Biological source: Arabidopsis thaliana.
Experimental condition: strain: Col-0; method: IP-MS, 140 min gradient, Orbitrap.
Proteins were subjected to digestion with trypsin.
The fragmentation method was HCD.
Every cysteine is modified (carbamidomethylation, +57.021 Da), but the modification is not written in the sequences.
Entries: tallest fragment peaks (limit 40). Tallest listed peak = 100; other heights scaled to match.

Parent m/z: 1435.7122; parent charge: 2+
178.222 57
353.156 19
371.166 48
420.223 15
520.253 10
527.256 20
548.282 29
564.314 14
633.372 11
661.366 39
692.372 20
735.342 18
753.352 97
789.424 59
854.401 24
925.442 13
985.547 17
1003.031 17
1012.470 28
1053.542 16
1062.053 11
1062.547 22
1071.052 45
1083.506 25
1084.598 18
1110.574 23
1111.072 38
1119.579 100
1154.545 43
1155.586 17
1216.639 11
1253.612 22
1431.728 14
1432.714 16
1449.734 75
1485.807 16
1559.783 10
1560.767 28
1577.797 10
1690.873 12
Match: LTDESSPPPQQIQPVVAASATPEGVHTN
Confidence: 99%
PTMs: none
Elemental formula: C123H196N34O45
Theoretical neutral mass: 2869.4094 Da
Mass error: +0.2 ppm
Explained intensity: 79%
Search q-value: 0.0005
Neutral mass: 2869.410 Da
Order not shown by the fragments: L1-S6, P8-Q11, P14-V15, P22-E23, G24-V25, H26-N28
Peak annotations: 353.156: y3-H2O | 371.166: y3 | 420.223: internal-PPPQ | 520.253: internal-PEGVH | 527.256: y5 | 548.282: internal-PPPQQ | 564.314: internal-PPQQI | 661.366: internal-PPPQQI | 692.372: internal-PPQQIQ | 735.342: y7-H2O | 753.352: y7 | 854.401: y8 | 925.442: y9 | 1012.470: y10 | 1062.053: y21-H2O 2+ | 1062.547: y21-NH3 2+ | 1071.052: y21 2+ | 1083.506: y11 | 1110.574: y22-H2O 2+ | 1111.072: y22-NH3 2+ | 1119.579: y22 2+ | 1154.545: y12 | 1253.612: y13 | 1431.728: y15-H2O | 1432.714: y15-NH3 | 1449.734: y15 | 1559.783: y16-H2O | 1560.767: y16-NH3 | 1577.797: y16 | 1690.873: y17